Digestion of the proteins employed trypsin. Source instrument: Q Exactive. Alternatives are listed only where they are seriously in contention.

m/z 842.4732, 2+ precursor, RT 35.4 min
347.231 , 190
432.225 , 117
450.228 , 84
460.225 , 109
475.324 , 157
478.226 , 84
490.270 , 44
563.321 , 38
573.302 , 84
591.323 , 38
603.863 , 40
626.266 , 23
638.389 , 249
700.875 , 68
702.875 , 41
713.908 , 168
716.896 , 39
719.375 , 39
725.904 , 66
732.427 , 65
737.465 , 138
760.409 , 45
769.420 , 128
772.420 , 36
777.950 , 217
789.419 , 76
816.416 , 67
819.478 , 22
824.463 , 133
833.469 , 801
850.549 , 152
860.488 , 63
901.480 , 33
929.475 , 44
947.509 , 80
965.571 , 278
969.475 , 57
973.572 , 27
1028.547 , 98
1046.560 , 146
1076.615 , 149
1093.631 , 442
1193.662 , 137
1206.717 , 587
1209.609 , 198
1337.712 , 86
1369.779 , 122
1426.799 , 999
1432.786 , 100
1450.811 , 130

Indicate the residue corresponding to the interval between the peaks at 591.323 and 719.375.
Subtraction gives 128.052, which matches the residue mass of glutamine (Q) (128.059).

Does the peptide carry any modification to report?
Negative.

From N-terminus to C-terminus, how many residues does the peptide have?
Its length is 14 residues.

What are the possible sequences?
EKGYLQDLVYKLSK - secure

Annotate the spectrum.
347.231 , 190 y3
432.225 , 117 ?
450.228 , 84 ?
460.225 , 109 b4-H2O
475.324 , 157 y4
478.226 , 84 b4
490.270 , 44 ?
563.321 , 38 a5
573.302 , 84 b5-H2O
591.323 , 38 b5
603.863 , 40 y10++
626.266 , 23 ?
638.389 , 249 y5
700.875 , 68 ?
702.875 , 41 ?
713.908 , 168 y12++
716.896 , 39 b12-H2O++
719.375 , 39 b6
725.904 , 66 b12++
732.427 , 65 ?
737.465 , 138 y6
760.409 , 45 b13-H2O++
769.420 , 128 b13++
772.420 , 36 ?
777.950 , 217 y13++
789.419 , 76 ?
816.416 , 67 ?
819.478 , 22 ?
824.463 , 133 ?
833.469 , 801 prec-H2O++
850.549 , 152 y7
860.488 , 63 ?
901.480 , 33 ?
929.475 , 44 b8-H2O
947.509 , 80 ?
965.571 , 278 y8
969.475 , 57 ?
973.572 , 27 ?
1028.547 , 98 b9-H2O
1046.560 , 146 b9
1076.615 , 149 y9-NH3
1093.631 , 442 y9
1193.662 , 137 ?
1206.717 , 587 y10
1209.609 , 198 b10
1337.712 , 86 b11
1369.779 , 122 y11
1426.799 , 999 y12
1432.786 , 100 b12-H2O
1450.811 , 130 b12

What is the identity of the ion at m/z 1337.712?
m/z: 1337.712 | Ion: b11 | Description: the first 11 residues (EKGYLQDLVYK), charge 1+

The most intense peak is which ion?
m/z 1426.799 is y12: the last 12 residues (GYLQDLVYKLSK), charge 1+.

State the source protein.
Thylakoid lumenal 16.5 kDa protein, chloroplastic (At4g02530, O22773), residues 108 to 121 (not unique: other genes encoding it, 3).